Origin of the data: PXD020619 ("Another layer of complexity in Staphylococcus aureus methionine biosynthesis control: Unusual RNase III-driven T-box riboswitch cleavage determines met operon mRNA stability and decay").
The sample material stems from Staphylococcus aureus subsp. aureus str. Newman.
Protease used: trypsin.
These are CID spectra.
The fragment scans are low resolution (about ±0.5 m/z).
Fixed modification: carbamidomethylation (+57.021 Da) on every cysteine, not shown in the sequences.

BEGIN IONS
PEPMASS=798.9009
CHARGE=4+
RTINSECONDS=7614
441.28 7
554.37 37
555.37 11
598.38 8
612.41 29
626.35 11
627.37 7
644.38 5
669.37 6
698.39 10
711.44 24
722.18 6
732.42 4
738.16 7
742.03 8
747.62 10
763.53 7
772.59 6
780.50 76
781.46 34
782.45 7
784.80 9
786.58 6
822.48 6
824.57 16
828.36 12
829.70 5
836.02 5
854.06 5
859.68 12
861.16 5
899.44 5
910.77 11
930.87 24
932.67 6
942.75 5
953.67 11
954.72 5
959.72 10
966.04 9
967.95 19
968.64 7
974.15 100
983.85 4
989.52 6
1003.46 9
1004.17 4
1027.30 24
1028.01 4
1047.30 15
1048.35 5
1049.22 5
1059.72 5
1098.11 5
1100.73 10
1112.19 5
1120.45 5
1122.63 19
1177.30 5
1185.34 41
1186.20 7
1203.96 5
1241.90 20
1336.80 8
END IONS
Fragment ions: 612.41 = y5, 711.44 = y6 +V, 824.57 = y7 +I, 953.67 = y8 +E, 1100.73 = y9 +F, 932.67 = y16^2, 859.68 = y22^3, 930.87 = y24^3 +DV, 974.15 = y25^3 +E, 1027.30 = y26^3 +C, 786.58 = b13^2, 1047.30 = b18^2, 698.39 = b18^3, 747.62 = b19^3 +F, 1185.34 = b20^2 +E, 1241.90 = b21^2 +I, 828.36 = b21^3, 966.04 = b25^3, 954.72 = y8 13C
Top hit: LCEDVAVYNHQIEK(+8)GDNVFEIVNEAIR(+10) (confidence 99%)
Mods: a heavy SILAC label on K14 and a heavy SILAC label on R27 | Elemental formula: C126[13C]12H216N32[15N]6O46S | Precursor error: +2.1 ppm | Explained intensity: 46% | Backbone bonds with an ion: 12 of 26 | Organism: Staphylococcus aureus | Observed mass: 3191.574 Da